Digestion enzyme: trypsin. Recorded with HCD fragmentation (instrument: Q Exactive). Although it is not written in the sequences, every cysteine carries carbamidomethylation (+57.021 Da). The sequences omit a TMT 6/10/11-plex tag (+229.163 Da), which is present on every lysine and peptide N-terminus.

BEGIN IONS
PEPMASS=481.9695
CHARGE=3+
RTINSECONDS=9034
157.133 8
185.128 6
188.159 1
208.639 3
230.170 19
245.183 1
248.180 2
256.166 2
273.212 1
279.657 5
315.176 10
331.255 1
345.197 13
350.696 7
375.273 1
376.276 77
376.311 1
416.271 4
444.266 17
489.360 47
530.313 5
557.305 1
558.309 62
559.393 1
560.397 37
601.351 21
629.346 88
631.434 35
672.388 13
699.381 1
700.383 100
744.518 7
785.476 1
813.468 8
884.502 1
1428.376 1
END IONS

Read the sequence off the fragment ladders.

Precursor m/z 481.9695, charge 3+, neutral mass 1442.887 Da.

y series from the C-terminal end, starting value H2O + H+ (19.018):
y1 376.276: +357.258 = K(+229.16)
y2 489.360: +113.084 = L/I
y3 560.397: +71.037 = A
y4 631.434: +71.037 = A
y5 744.518: +113.084 = L/I
Remaining mass between the last y ion and MH+: 699.38 = a gap, not read here

The b ladder begins at 1.007 (a proton) and is read from the N-terminus:
b1 345.197: +344.190 = D with the terminal +229.16
b2 444.266: +99.069 = V
b3 558.309: +114.043 = N
b4 629.346: +71.037 = A
b5 700.383: +71.037 = A
b6 813.468: +113.085 = L/I
b7 884.502: +71.034 = A
Between the last b ion and the whole peptide (MH+ - H2O): 541.38 = a gap, not read here

Record: peptide DVNAAIAAIK, matched; mass 1442.886 Da, calculated. Telling L from I takes more than these masses.

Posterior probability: 0.99
Interpreted peaks: {"157.133": "internal-AI-28", "185.128": "internal-AI", "230.170": "cleaved tag", "245.183": "y2^2+", "256.166": "internal-AAI", "345.197": "b1", "376.276": "y1", "416.271": "a2", "444.266": "b2", "489.360": "y2", "530.313": "a3", "558.309": "b3", "560.397": "y3", "601.351": "a4", "629.346": "b4", "631.434": "y4", "672.388": "a5", "700.383": "b5", "744.518": "y5", "785.476": "a6", "813.468": "b6", "884.502": "b7"}